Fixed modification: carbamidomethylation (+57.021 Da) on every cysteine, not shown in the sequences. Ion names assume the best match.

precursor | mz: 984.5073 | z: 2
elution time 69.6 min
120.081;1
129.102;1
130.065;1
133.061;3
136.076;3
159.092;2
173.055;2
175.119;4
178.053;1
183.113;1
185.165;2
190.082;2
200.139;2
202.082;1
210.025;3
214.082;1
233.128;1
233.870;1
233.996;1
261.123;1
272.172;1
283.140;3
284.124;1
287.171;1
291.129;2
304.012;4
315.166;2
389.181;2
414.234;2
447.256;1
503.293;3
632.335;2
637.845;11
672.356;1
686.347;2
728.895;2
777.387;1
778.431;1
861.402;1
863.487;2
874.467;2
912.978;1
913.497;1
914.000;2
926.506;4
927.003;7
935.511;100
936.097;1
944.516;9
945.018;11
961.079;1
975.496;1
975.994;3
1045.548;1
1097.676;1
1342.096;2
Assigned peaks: y1 +R (175.119), y4 +LTN (503.293), y5 +E (632.335), y7 +LE (874.467), y10²⁺ +PFR (637.845), b3 +SGG (202.082), b4 +I (315.166), b5 +V (414.234), y11-H3PO4²⁺ (672.356), y12-H3PO4²⁺ (728.895), y13-H3PO4²⁺ (778.431), y15-H3PO4²⁺ (863.487), a4 (287.171), parent-H3PO4²⁺ (935.511), parent-H2O²⁺ (975.496), parent-NH3²⁺ (975.994), Imm-F (120.081)
Top hit: SGGIVIS(ph)PFRLEELTNR (almost certain, 98%)
Mods: phosphorylation on S7 | Molecular formula: C83H139N24O29P | Theoretical neutral mass: 1966.9877 Da | Error: +6.2 ppm | Share of listed intensity explained: 61% | Cleavages seen: 8 of 16 | Protein: Coiled-coil domain-containing protein 6 (CCDC6, Q16204) | Residues: 46-62 | Observed mass: 1967.000 Da | Residues the ladder does not order: S1-G3, I6-S7, P8-R10, L11-E12, L14-N16

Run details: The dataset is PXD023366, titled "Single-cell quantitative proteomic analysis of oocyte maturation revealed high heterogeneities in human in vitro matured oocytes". Sample organism: Homo sapiens. Experimental condition: material: oocyte (single cell); time: metaphase II; treatment: in vitro maturation. Digest: trypsin. Setup: Q Exactive HF, HCD.